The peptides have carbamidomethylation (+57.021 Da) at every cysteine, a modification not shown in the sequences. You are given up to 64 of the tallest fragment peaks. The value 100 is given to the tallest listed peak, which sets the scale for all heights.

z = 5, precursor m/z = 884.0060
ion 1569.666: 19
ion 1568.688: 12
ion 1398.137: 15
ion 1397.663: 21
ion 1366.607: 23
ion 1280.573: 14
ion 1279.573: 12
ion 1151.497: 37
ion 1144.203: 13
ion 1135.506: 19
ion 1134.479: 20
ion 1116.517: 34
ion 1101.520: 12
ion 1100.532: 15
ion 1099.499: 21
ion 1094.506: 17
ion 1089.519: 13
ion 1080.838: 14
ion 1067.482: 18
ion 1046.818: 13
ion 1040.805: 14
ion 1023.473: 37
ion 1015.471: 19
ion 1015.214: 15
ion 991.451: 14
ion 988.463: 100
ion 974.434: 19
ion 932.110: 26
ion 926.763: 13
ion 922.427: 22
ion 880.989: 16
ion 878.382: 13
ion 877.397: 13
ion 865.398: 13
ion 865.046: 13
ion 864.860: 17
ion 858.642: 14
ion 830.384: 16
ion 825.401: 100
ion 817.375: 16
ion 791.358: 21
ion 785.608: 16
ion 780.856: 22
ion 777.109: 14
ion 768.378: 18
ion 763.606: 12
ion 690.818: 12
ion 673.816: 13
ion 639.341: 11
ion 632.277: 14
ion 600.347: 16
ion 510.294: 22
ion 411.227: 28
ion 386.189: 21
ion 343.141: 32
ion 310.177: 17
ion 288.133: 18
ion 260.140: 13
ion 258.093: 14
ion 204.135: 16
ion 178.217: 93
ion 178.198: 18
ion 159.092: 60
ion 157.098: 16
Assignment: WSSPPHCEGLPCKSPPEISHGVVAHTSDSYQYGEEVTYK (very likely)
PTMs: only the fixed ones
Mass error: +0.8 ppm
Intensity explained: 41%
Bonds covered: 13 of 38
From protein: Complement factor H (EGK_01830, G7MF07)
Protein positions: 864-902
Taxon: Macaca mulatta
Fragment annotation: 988.46 y8; 825.40 y7; 159.09 imm(W); 1151.50 b10; 1116.52 y9; 343.14 b3-H2O; 411.23 y3; 1366.61 y11; 510.29 y4; 386.19 int(PCK); 1099.50 y9-NH3; 1135.51 y20++; 768.38 y6; 310.18 y2; 1280.57 y10 13C; 1568.69 y13; 1279.57 y10; 639.34 y5

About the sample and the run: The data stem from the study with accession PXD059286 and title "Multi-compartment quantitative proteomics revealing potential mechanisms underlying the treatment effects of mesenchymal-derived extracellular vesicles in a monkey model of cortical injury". Sample source (organism): Macaca mulatta. Experimental condition: material: depleted plasma; health: cortical injury of primary motor cortex; time: 14 days after injury (before second infusion). For digestion, trypsin was used. Spectra from Orbitrap Fusion Lumos, fragmentation method HCD.